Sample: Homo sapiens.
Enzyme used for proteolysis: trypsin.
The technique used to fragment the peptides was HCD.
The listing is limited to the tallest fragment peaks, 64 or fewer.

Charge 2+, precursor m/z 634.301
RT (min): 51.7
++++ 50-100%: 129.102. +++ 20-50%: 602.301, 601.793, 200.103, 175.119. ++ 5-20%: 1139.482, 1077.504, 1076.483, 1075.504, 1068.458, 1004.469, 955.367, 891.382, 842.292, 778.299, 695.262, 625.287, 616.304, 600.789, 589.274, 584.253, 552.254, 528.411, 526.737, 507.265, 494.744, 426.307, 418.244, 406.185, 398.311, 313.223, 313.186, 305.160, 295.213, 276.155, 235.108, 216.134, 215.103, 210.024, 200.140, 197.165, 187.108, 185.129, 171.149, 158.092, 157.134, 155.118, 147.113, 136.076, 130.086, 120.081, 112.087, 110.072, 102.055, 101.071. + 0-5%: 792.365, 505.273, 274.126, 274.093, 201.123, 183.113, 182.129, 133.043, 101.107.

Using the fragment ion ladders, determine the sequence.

The precursor sits at m/z 634.301 with charge 2+, so the neutral mass is 1266.587 Da.

Series: y; read from: C-terminus; start: water plus a proton (19.018):
y1 175.119: +156.101 = R
y3 406.185: +231.066 = a gap that could be A + C(+57.02)
y5 695.262: +289.077 = a gap that could be C(+57.02) + E
y6 842.292: +147.030 = M(+15.99)
y7 955.367: +113.075 = L/I
y8 1068.458: +113.091 = L/I
y9 1139.482: +71.024 = A
Spacing between the final y ion and MH+: 128.11 = K

b series (read from the N-terminus; start 1.007, a proton):
b2 200.140: +199.133 = a gap that could be A + K
b3 313.223: +113.083 = L/I
b4 426.307: +113.084 = L/I

These singly charged ions give only part of the sequence: KALLM(ox)<289.077><231.066>R. Leu and Ile weigh the same, so both are written L.

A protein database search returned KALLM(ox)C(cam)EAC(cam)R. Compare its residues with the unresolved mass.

- C(cam)E: calculated 289.073, observed 289.077
- AC(cam): calculated 231.068, observed 231.066
Calculated mass 1266.588 Da; observed 1266.587 Da.

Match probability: 99%
Assigned peaks: 175.119 = y1; 406.185 = y3; 695.262 = y5; 842.292 = y6; 955.367 = y7; 1068.458 = y8; 1139.482 = y9; 200.140 = b2; 313.223 = b3; 426.307 = b4; 158.092 = y1-NH3; 778.299 = y6-CH4SO; 891.382 = y7-CH4SO; 1004.469 = y8-CH4SO; 1075.504 = y9-CH4SO; 182.129 = b2-H2O; 183.113 = b2-NH3; 295.213 = b3-H2O; 101.107 = a1; 398.311 = a4; 602.301 = precursor-CH4SO²⁺; 625.287 = precursor-H2O²⁺; 102.055 = immonium E; 112.087 = immonium R-NH3; 133.043 = immonium C(cam)